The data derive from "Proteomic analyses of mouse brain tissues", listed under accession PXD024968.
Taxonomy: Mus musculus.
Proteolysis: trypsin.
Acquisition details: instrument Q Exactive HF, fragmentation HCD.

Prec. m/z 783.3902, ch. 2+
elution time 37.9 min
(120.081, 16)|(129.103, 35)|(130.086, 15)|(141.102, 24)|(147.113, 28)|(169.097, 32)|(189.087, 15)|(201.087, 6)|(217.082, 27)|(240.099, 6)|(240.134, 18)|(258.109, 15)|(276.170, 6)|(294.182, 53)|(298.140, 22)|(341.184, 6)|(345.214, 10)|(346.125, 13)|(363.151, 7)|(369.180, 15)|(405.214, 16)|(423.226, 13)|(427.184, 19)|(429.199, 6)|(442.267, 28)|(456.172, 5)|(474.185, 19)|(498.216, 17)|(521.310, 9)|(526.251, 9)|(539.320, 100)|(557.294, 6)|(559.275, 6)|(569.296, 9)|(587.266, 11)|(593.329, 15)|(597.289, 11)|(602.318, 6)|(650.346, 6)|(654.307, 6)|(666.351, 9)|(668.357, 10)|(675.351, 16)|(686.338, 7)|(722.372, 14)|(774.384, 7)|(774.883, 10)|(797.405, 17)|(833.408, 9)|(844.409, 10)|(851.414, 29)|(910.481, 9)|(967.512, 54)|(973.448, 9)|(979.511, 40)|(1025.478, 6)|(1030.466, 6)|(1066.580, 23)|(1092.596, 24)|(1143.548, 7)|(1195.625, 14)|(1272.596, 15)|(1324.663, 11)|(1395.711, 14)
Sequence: SEEQLKEEGIEFK
Conf.: very strong, 99%
Runners-up: none close
Chemical formula: C68H108N16O26; Monoisotopic mass: 1564.7621 Da; Precursor mass error: +2.4 ppm; Intensity explained: 50%; Bonds covered: 11 of 12; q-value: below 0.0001; Protein's organism: Mus musculus; Measured neutral mass: 1564.766 Da
Ions assigned:
(120.081, 16) = immonium F|(129.103, 35) = y1-H2O|(130.086, 15) = y1-NH3|(141.102, 24) = none|(147.113, 28) = y1|(169.097, 32) = none|(189.087, 15) = a2|(201.087, 6) = none|(217.082, 27) = b2|(240.099, 6) = int EQ-H2O|(240.134, 18) = none|(258.109, 15) = int EQ|(276.170, 6) = y2-H2O|(294.182, 53) = y2|(298.140, 22) = none|(341.184, 6) = none|(345.214, 10) = none|(346.125, 13) = b3|(363.151, 7) = none|(369.180, 15) = none|(405.214, 16) = y3-H2O|(423.226, 13) = y3|(427.184, 19) = none|(429.199, 6) = int EEGI|(442.267, 28) = none|(456.172, 5) = b4-H2O|(474.185, 19) = b4|(498.216, 17) = none|(521.310, 9) = none|(526.251, 9) = none|(539.320, 100) = none|(557.294, 6) = none|(559.275, 6) = a5|(569.296, 9) = none|(587.266, 11) = b5|(593.329, 15) = y5|(597.289, 11) = none|(602.318, 6) = y10-NH3^2|(650.346, 6) = none|(654.307, 6) = none|(666.351, 9) = y11-H2O^2|(668.357, 10) = none|(675.351, 16) = y11^2|(686.338, 7) = none|(722.372, 14) = y6|(774.384, 7) = precursor-H2O^2|(774.883, 10) = precursor-NH3^2|(797.405, 17) = none|(833.408, 9) = y7-H2O|(844.409, 10) = b7|(851.414, 29) = y7|(910.481, 9) = none|(967.512, 54) = none|(973.448, 9) = b8|(979.511, 40) = y8|(1025.478, 6) = none|(1030.466, 6) = b9|(1066.580, 23) = none|(1092.596, 24) = y9|(1143.548, 7) = b10|(1195.625, 14) = none|(1272.596, 15) = b11|(1324.663, 11) = none|(1395.711, 14) = none
Likely interfering peptide: APAEEVGIEEPPPTK (2+, m/z 782.40): b2 (169.097), b3 (240.134), y3 (345.214), b4 (369.180), y4 (442.267), b5 (498.216), y5 (539.320), b6 (597.289), b7 (654.307), y6 (668.357), y7 (797.405), y9 (967.512), b10 (1025.478), y10 (1066.580), y11 (1195.625), y12 (1324.663), y13 (1395.711)